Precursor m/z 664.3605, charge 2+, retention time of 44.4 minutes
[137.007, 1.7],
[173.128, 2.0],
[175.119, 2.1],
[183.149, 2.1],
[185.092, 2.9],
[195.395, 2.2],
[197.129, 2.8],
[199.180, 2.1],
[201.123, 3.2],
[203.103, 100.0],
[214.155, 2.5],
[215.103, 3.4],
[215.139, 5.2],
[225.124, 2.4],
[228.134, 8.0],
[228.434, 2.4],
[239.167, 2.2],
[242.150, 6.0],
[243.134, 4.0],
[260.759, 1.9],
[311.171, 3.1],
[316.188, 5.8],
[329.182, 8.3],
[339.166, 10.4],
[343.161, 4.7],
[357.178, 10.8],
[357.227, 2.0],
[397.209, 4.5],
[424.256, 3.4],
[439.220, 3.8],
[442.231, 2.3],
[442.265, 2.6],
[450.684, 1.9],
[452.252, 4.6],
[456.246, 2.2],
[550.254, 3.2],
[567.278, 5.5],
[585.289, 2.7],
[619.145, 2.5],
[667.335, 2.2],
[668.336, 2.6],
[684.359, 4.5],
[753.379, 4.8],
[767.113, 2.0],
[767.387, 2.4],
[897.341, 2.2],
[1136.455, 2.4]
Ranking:
1. ELNLDVSIQLPS (confidence 50%)
2. ELNLDVSLQLPS (confidence 50%)
Precursor neutral mass: 1326.706 Da
Interpreted peaks (first sequence): 203.103: y2 | 316.188: y3 | 243.134: b2 | 357.178: b3 | 585.289: b5 | 684.359: b6 | 185.092: y2-H2O | 225.124: b2-H2O | 339.166: b3-H2O | 452.252: b4-H2O | 567.278: b5-H2O | 667.335: b6-NH3 | 753.379: b7-H2O | 215.139: a2 | 329.182: a3 | 173.128: internal SI-CO | 201.123: internal SI | 214.155: internal IQ-CO | 215.103: internal DV | 228.134: internal LN | 242.150: internal IQ | 343.161: internal NLD | 442.231: internal NLDV | 442.265: internal SIQL | 456.246: internal LNLD

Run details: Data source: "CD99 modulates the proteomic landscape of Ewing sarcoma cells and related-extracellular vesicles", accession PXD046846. Biological source: Homo sapiens. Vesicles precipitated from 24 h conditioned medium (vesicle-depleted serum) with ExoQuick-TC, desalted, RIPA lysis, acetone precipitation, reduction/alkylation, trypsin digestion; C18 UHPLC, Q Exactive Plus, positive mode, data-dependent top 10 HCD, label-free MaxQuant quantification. Recorded for this sample: strain: TC-71; material: extracellular vesicles from cell culture medium; health: Ewing sarcoma; medium: IMDM with 10% vesicle-depleted fetal bovine serum; time: 24 h conditioning; extract: RIPA lysate, tryptic digest. Protease: trypsin.